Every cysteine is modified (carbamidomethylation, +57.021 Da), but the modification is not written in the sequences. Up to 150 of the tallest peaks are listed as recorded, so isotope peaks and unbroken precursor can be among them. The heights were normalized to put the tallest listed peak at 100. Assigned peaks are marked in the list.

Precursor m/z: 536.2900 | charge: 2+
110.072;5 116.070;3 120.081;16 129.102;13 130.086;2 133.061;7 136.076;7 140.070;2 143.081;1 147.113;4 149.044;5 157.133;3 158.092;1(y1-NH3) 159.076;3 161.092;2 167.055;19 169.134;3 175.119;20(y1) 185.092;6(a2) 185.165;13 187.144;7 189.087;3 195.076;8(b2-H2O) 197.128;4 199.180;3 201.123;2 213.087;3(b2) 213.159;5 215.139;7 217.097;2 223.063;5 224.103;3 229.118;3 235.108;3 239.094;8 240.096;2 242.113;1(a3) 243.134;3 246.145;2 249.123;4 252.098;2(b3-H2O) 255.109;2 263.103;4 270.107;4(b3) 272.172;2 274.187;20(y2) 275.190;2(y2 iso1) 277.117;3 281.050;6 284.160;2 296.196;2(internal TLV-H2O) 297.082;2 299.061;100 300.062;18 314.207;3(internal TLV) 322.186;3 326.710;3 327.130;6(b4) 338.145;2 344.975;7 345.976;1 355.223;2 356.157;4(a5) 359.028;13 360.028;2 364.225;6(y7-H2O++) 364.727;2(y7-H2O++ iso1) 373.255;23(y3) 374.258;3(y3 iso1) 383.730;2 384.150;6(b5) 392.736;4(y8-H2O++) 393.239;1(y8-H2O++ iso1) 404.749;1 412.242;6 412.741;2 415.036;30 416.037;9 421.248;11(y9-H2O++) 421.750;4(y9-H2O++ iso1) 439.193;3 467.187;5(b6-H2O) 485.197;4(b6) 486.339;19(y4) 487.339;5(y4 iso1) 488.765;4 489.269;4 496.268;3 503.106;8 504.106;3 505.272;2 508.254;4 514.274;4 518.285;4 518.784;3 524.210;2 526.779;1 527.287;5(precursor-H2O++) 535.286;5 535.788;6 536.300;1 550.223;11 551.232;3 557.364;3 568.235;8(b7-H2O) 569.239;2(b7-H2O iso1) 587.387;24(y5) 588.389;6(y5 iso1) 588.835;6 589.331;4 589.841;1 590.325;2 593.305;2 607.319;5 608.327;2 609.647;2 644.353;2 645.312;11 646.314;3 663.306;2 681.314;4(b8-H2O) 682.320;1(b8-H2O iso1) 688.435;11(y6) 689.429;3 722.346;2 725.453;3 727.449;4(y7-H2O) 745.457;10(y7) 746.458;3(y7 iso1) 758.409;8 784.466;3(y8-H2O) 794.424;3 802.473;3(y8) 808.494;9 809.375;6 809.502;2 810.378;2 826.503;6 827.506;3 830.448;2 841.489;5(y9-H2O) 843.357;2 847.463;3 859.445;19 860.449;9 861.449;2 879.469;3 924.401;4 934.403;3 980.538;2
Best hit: (-17.03)-QTGGGTTLVVR 0.99
Formula: C45H78N14O16
Theoretical neutral mass: 1070.5720 Da
Precursor error: -6.1 ppm
Source protein: Immunoglobulin superfamily member 6 (IGSF6, O95976)
Residues: 132-142
Taxon: Homo sapiens
Measured neutral mass: 1070.565 Da
Residues the ladder does not order: Q1-T2

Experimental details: Sample source (organism): Homo sapiens. Proteolytic enzyme: trypsin. These are HCD spectra.